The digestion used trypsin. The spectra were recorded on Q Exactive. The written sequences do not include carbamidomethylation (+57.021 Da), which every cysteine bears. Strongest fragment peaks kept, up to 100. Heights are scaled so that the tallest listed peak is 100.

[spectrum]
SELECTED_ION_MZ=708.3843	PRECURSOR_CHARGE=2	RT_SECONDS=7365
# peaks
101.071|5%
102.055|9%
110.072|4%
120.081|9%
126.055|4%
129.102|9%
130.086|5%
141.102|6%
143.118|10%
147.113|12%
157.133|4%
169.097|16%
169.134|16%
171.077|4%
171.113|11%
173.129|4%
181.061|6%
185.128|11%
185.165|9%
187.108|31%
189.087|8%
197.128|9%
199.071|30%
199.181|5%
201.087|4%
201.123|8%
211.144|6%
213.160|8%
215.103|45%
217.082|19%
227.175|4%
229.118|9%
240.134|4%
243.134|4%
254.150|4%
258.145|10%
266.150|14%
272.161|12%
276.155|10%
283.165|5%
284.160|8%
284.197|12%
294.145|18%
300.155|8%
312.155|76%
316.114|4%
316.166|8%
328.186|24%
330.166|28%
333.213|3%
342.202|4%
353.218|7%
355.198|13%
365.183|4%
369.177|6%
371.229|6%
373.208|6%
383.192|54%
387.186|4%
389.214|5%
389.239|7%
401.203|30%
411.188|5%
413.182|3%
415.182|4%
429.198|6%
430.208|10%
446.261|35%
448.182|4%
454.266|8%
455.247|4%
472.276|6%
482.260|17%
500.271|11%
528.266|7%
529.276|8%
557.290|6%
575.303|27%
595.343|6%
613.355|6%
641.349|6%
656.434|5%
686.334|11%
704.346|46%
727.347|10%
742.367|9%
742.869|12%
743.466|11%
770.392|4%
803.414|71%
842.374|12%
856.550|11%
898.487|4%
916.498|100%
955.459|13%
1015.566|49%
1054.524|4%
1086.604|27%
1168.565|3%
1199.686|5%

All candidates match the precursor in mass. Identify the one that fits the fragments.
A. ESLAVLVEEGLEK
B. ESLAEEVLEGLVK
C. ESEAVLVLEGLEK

A. Matched ions (b and y): 16 for A, 7 for B and 7 for C.

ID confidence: confident, 99%
Explained peaks:
147.113	y1 +K
276.155	y2 +E
389.239	y3 +L
446.261	y4 +G
575.303	y5 +E
704.346	y6 +E
803.414	y7 +V
916.498	y8 +L
1015.566	y9 +V
1086.604	y10 +A
1199.686	y11 +L
217.082	b2 +ES
330.166	b3 +L
401.203	b4 +A
500.271	b5 +V
613.355	b6 +L
129.102	y1-H2O
130.086	y1-NH3
258.145	y2-H2O
371.229	y3-H2O
557.290	y5-H2O
686.334	y6-H2O
898.487	y8-H2O
199.071	b2-H2O
312.155	b3-H2O
383.192	b4-H2O
482.260	b5-H2O
595.343	b6-H2O
102.055	a1
189.087	a2
373.208	a4
472.276	a5
143.118	internal-AV-CO
157.133	internal-LA-CO
171.113	internal-AV
173.129	internal-SL-CO
185.128	internal-LA
185.165	internal-VL-CO
201.123	internal-SL
213.160	internal-VL
229.118	internal-VE
243.134	internal-LE
254.150	internal-SLA-H2O
272.161	internal-SLA
284.197	internal-LAV
300.155	internal-EGL
316.114	internal-EEG
342.202	internal-LVE
415.182	internal-VEEG
429.198	internal-EEGL